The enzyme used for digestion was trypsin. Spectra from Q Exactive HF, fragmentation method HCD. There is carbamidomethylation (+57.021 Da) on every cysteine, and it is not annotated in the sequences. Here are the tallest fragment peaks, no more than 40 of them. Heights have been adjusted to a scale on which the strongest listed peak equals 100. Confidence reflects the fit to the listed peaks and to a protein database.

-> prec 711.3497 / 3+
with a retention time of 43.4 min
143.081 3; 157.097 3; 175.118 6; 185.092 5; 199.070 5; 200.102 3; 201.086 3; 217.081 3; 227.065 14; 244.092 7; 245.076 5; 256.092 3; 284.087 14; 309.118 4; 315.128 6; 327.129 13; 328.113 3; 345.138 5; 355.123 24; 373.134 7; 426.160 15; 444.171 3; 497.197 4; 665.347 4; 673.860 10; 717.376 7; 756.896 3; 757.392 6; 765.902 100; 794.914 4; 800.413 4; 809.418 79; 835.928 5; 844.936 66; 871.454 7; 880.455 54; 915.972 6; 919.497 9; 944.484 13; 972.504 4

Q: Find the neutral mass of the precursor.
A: Mass (neutral) 2131.027 Da, computed as (m/z − 1.00728) × 3.

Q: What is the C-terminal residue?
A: Arginine, R.

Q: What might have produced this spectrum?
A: EDGAAASPSPSSRPASVVQYR (very high, 99%)

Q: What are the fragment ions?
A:
175.12	y1
919.50	y8
673.86	y12^2
717.38	y13^2
765.90	y14^2
809.42	y15^2
844.94	y16^2
880.46	y17^2
915.97	y18^2
944.48	y19^2
245.08	b2
373.13	b4
444.17	b5
665.35	y12-NH3^2
756.90	y14-H2O^2
757.39	y14-NH3^2
800.41	y15-H2O^2
835.93	y16-H2O^2
871.45	y17-H2O^2
227.07	b2-H2O
284.09	b3-H2O
355.12	b4-H2O
426.16	b5-H2O
497.20	b6-H2O
217.08	a2
345.14	a4
143.08	int. AA
157.10	int. SP-CO
185.09	int. SP
200.10	int. GAA
244.09	int. DGA
315.13	int. DGAA

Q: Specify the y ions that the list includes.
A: y1, y8, y12, y13, y14, y15, y16, y17, y18 and y19.

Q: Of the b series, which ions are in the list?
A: b2, b4 and b5.

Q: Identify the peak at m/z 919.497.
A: m/z 919.497 represents y8, namely the last 8 residues (PASVVQYR), charge 1+.

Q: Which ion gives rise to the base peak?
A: The peak at m/z 765.902 is the ion y14^2, which here means the last 14 residues (PSPSSRPASVVQYR), charge 2+.